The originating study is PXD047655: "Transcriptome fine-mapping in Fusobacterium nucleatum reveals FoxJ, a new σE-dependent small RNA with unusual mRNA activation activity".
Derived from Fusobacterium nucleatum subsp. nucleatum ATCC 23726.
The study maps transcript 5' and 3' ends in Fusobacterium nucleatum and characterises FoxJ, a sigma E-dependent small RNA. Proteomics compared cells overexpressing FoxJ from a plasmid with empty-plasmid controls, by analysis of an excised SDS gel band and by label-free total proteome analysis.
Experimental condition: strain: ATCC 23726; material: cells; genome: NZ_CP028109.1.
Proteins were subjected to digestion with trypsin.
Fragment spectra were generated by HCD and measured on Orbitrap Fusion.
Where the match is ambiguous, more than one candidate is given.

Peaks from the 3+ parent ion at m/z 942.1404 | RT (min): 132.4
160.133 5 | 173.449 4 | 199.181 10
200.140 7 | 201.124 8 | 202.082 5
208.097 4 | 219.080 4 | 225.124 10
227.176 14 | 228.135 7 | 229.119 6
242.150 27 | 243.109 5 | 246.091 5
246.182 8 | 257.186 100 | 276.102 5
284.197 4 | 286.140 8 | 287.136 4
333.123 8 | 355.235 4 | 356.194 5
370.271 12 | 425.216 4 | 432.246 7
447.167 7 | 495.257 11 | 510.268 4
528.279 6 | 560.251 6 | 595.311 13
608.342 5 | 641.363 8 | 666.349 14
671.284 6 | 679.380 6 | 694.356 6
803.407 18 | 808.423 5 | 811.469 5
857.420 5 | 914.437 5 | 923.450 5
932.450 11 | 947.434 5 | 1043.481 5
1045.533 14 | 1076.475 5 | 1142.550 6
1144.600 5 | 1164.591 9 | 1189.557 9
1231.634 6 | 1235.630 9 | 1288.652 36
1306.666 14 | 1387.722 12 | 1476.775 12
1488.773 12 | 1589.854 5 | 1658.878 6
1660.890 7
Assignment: LQNSMNIFSMGLTVGSVLEHAYGEVK, probability 99%
Elemental formula: C124H198N32O39S2; Calculated mass: 2823.3935 Da; Mass error: +2.1 ppm; Matched intensity: 40%; Backbone bonds with an ion: 15 of 25; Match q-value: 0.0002; Protein: Uncharacterized protein (HMPREF0397_1124, D5RD39); Position in protein: 121-146; Measured neutral mass: 2823.399 Da
Fragment assignments:
mz,ion
246.182,y_2
432.246,y_4
595.311,y_5
666.349,y_6
803.407,y_7
932.450,y_8
1045.533,y_9
1144.600,y_10
1231.634,y_11
1288.652,y_12
1387.722,y_13
1488.773,y_14
1658.878,y_16
242.150,b_2
356.194,b_3
914.437,y_8-18
225.124,b_2-17
425.216,b_4-18
671.284,b_6-17
276.102,internal SMG
286.140,internal GEV
333.123,internal NSM
447.167,internal NSMN